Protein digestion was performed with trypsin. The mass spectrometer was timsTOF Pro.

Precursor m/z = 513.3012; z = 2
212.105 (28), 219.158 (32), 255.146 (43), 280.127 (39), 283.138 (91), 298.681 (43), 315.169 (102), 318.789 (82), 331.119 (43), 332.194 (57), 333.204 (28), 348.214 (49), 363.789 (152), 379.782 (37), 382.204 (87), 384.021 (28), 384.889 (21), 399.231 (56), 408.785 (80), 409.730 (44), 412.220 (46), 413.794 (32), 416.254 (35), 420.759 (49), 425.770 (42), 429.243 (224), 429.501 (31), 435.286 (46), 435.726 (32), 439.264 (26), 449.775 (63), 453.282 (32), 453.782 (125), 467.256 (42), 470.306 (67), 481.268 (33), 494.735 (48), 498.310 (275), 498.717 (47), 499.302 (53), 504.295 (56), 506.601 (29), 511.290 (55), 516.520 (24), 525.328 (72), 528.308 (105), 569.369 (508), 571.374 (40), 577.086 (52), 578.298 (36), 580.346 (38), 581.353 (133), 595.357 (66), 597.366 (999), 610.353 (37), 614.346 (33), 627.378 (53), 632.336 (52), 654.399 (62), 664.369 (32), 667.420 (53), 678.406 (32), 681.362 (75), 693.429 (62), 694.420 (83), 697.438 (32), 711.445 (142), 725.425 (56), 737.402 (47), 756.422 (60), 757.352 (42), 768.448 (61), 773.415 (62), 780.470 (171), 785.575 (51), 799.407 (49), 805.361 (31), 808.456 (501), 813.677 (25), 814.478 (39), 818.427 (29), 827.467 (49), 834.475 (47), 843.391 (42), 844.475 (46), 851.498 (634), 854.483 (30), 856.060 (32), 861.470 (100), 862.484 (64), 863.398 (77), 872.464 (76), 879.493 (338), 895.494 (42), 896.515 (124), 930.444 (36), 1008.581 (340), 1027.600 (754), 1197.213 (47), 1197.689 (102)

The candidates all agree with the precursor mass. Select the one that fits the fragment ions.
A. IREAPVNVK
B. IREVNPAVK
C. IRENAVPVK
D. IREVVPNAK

D, peptide IREVVPNAK.

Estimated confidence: 0.99
Assigned peaks:
283.138  internal PNA
315.169  y3-NH3
332.194  y3
382.204  b3-NH3
399.231  b3
412.220  y4-NH3
429.243  y4
470.306  a4
481.268  b4-NH3
498.310  b4
504.295  parent-H2O^2+
511.290  y5-NH3
528.308  y5
569.369  a5
580.346  b5-NH3
597.366  b5
610.353  y6-NH3
627.378  y6
694.420  b6
756.422  y7
780.470  a7
808.456  b7
851.498  a8
862.484  b8-NH3
879.493  b8
895.494  y8-NH3